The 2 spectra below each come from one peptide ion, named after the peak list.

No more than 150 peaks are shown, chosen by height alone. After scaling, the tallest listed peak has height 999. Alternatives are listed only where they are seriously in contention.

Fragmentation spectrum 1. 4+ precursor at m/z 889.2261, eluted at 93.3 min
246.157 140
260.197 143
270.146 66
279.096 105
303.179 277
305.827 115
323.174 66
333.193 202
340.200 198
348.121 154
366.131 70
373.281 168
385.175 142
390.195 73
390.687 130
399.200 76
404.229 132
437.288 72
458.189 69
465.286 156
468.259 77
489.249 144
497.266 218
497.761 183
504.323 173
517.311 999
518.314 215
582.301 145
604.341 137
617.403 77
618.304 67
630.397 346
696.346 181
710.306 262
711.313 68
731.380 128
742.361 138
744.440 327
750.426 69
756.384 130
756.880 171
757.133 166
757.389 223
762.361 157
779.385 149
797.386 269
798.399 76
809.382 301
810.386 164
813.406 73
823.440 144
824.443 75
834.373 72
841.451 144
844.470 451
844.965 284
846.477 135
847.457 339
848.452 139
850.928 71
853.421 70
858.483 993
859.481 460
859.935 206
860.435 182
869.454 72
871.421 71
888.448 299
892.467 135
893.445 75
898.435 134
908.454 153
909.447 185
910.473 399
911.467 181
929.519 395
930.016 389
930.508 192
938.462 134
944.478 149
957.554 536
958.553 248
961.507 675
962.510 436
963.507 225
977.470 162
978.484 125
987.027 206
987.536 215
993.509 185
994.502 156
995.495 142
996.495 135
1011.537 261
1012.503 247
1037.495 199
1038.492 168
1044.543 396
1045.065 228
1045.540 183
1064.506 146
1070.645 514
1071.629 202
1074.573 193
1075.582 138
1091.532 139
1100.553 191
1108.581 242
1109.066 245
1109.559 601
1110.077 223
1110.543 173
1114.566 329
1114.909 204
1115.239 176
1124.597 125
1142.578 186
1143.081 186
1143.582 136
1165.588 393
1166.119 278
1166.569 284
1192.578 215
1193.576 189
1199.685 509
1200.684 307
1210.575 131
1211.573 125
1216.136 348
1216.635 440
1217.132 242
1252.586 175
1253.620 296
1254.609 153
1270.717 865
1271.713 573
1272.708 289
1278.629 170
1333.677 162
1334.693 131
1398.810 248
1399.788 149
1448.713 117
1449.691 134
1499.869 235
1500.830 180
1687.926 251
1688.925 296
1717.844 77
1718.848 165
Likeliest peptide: IVPNKQNNTLTIEDDGIGMTKAELVNNLGTIAR picked at isotope +1
Confidence: strong
PTMs: none
Calculated mass: 3551.8617 Da
Neutral mass: 3552.875 Da (M+1 peak)
Interpreted peaks:
y(2): 246.157
int(PNK): 340.200
int(NNLG): 399.200
int(PNKQ): 468.259
y(5): 517.311
y(5) isotope: 518.314
int(PNKQN): 582.301
y(6): 630.397
int(PNKQNN): 696.346
y(7): 744.440
y(14)++: 750.426
y(8)-NH3: 841.451
y(16)++: 844.470
y(16)++ isotope: 844.965
y(8): 858.483
y(8) isotope: 859.481
y(18)++: 929.519
y(18)++ isotope: 930.016
y(9): 957.554
y(9) isotope: 958.553
y(19)++: 987.027
y(19)++ isotope: 987.536
y(20)++: 1044.543
y(10): 1070.645
y(21)-NH3++: 1100.553
y(21)++: 1109.066
y(21)++ isotope: 1109.559
y(11): 1199.685
y(11) isotope: 1200.684
y(23)++: 1216.136
y(23)++ isotope: 1216.635
y(23)++ 2nd isotope: 1217.132
y(12): 1270.717
y(12) isotope: 1271.713
y(12) 2nd isotope: 1272.708
y(13): 1398.810
y(14): 1499.869
y(16): 1687.926
y(16) isotope: 1688.925

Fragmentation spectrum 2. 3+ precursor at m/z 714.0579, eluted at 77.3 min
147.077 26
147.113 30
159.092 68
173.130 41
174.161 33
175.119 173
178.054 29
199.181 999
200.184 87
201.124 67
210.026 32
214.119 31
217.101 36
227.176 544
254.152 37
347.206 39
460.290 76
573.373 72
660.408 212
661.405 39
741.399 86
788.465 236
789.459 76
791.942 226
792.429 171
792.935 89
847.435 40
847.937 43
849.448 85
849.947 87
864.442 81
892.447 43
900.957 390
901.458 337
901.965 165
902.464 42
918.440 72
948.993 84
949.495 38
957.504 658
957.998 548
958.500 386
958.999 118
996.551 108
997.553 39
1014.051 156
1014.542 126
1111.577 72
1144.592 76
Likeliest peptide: LLLCDTTLRDAHQSLLATR
Confidence: very strong
PTMs: none
Calculated mass: 2139.1470 Da
Precursor mass error: +2.3 ppm
Neutral mass: 2139.152 Da
Interpreted peaks:
int(SL-CO): 173.130
y(1): 175.119
a(2): 199.181
a(2) isotope: 200.184
int(SL): 201.124
int(LC): 217.101
b(2): 227.176
y(3): 347.206
y(4): 460.290
y(5): 573.373
y(6): 660.408
y(6) isotope: 661.405
y(13)++: 741.399
y(7): 788.465
y(14)++: 791.942
y(15)++: 849.448
y(15)++ isotope: 849.947
y(16)-NH3++: 892.447
y(16)++: 900.957
y(16)++ isotope: 901.458
y(16)++ 2nd isotope: 901.965
y(16)++ 3rd isotope: 902.464
y(17)-NH3++: 948.993
y(17)-NH3++ isotope: 949.495
y(17)++: 957.504
y(17)++ isotope: 957.998
y(17)++ 2nd isotope: 958.500
y(17)++ 3rd isotope: 958.999
y(9): 996.551
y(9) isotope: 997.553
y(18)++: 1014.051
y(10): 1111.577
b(10): 1144.592

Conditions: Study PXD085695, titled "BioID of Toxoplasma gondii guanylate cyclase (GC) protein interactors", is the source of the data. Organism: Toxoplasma gondii RH. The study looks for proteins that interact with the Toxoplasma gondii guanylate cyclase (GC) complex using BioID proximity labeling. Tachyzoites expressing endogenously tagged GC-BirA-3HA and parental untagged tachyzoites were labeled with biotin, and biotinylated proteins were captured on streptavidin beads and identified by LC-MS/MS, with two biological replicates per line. The protease used was trypsin. MS used: Q Exactive.